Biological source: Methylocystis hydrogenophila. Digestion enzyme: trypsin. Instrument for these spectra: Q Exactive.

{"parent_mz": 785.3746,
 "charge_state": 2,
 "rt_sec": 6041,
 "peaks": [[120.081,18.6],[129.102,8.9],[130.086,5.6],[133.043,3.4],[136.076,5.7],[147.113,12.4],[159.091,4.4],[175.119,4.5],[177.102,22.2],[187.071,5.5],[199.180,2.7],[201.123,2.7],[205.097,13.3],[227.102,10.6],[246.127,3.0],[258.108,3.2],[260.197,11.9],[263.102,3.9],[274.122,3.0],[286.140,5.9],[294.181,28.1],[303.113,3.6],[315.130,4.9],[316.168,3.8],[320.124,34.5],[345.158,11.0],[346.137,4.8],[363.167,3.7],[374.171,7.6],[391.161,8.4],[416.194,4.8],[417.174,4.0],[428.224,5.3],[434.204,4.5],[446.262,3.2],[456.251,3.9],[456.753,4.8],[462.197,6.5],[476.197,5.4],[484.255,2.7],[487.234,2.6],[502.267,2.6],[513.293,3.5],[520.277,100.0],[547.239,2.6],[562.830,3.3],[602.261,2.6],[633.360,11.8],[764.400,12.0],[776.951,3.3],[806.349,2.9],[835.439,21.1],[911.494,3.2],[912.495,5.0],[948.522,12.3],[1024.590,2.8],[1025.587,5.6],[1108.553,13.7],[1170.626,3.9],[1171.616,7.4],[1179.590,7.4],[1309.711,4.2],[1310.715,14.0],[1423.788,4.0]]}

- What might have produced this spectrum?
  * GFDAAC(+57.02)LAMIPEFK, confident, 99%

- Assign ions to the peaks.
  - 120.081: Imm-F
- 129.102: y1-H2O
- 130.086: y1-NH3
- 133.043: Imm-C(cam)
- 147.113: y1
- 177.102: a2
- 187.071: int(DA)
- 205.097: b2
- 227.102: int(PE)
- 246.127: int(C(+57.02)L-CO)
- 258.108: int(DAA)
- 263.102: int(FD)
- 274.122: int(C(+57.02)L)
- 294.181: y2
- 303.113: int(AAC(+57.02))
- 316.168: int(LAM)
- 320.124: b3
- 345.158: int(AC(+57.02)L)
- 363.167: a4
- 374.171: int(PEF)
- 391.161: b4
- 416.194: int(AAC(+57.02)L)
- 434.204: a5
- 462.197: b5
- 476.197: int(C(+57.02)LAM)
- 502.267: y4-H2O
- 520.277: y4
- 633.360: y5
- 764.400: y6
- 806.349: b8
- 835.439: y7
- 948.522: y8
- 1108.553: y9
- 1179.590: y10
Apparently also in the isolation window: RGVDLAVEAIVADLK (2+, m/z 784.95): y2 260.197, b4 428.224, y4 446.262, b9 911.494, b13 1309.711